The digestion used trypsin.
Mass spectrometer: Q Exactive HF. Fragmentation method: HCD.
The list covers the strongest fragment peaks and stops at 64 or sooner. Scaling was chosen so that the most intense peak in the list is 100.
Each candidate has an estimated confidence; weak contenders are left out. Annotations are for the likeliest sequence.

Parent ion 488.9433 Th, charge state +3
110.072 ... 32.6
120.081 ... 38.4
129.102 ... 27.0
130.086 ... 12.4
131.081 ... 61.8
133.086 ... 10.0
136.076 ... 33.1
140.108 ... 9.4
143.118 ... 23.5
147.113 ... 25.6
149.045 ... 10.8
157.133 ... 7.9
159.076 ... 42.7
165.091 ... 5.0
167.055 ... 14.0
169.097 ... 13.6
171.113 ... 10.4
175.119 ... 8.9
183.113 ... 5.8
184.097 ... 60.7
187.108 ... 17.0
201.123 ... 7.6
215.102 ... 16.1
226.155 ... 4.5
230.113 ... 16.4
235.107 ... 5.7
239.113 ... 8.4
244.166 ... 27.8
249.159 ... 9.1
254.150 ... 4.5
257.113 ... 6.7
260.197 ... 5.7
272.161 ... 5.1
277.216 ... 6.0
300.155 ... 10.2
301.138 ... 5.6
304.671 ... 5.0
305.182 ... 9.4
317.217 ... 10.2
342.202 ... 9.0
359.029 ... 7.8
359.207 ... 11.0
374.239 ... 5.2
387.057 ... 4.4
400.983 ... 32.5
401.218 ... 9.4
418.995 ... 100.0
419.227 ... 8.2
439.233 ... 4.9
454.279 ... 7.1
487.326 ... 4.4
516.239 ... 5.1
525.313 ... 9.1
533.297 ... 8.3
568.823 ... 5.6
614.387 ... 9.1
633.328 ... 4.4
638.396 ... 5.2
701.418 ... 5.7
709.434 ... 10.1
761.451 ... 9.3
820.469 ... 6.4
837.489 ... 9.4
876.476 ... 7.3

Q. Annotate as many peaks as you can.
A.
H immonium 110.072
y1-H2O+ 129.102
y1-NH3+ 130.086
a2+ 131.081
y1+ 147.113
b2+ 159.076
b3+ 230.113
y2+ 260.197
y3+ 317.217
y4+ 454.279
y5+ 525.313
y10++ 568.823
y6+ 638.396
y7+ 709.434
y8-NH3+ 820.469
y8+ 837.489

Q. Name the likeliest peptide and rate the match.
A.
  SAAVAK(succ)QALAHGLK: 99%

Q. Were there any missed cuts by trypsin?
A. No site was missed.

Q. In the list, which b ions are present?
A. b2 and b3.

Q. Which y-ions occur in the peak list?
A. y1, y2, y3, y4, y5, y6, y7, y8 and y10.